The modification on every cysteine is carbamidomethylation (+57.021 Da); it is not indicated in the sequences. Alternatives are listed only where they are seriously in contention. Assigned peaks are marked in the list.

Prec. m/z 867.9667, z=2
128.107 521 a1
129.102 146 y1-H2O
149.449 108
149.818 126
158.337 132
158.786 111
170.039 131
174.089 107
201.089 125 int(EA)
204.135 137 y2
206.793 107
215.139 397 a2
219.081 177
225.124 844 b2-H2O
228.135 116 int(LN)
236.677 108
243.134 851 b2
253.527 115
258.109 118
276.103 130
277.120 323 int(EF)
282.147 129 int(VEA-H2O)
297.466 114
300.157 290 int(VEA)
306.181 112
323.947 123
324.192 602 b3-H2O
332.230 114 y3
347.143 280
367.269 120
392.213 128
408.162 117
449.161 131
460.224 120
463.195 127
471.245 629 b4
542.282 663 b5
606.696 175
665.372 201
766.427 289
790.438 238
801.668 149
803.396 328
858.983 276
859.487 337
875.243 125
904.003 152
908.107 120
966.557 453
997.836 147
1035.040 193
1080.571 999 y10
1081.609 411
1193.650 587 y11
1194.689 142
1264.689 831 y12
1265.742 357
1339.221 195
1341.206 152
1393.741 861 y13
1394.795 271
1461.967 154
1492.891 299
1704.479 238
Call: [Acetyl]-LSVEALNSLTGEFKGK - 99%
Modified residues: acetylation on the N-terminus
Formula: C77H127N19O26
Calculated mass: 1733.9200 Da
Mass error: -0.6 ppm
Matched intensity: 53%
Precursor neutral mass: 1733.919 Da

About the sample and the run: The sample derives from Homo sapiens. Peptides were produced with trypsin as the protease. Acquired with HCD fragmentation.